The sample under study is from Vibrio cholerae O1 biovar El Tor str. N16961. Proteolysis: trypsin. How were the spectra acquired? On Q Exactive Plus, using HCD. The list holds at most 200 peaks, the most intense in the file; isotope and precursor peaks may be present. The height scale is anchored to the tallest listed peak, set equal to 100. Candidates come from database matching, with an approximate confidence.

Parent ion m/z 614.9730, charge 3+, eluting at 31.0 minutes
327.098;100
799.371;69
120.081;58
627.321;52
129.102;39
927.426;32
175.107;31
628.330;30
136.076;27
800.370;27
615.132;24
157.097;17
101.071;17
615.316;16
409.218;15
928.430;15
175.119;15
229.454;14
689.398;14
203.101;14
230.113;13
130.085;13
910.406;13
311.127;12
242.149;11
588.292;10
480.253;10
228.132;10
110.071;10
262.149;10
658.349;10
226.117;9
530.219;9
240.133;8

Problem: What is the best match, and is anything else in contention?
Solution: TTGSIQVTQQGDFAFSR, 99%

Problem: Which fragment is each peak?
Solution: 175.119 y1 | 262.149 y2 | 409.218 y3 | 480.253 y4 | 627.321 y5 | 799.371 y7 | 927.426 y8 | 203.101 b2 | 588.292 b6 | 910.406 y8-NH3 | 175.107 a2 | 228.132 QV internal | 230.113 TQ internal | 242.149 IQ internal | 101.071 imm. Q | 120.081 imm. F | 628.330 y5 iso1 | 800.370 y7 iso1 | 928.430 y8 iso1

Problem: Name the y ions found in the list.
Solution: y1, y2, y3, y4, y5, y7 and y8.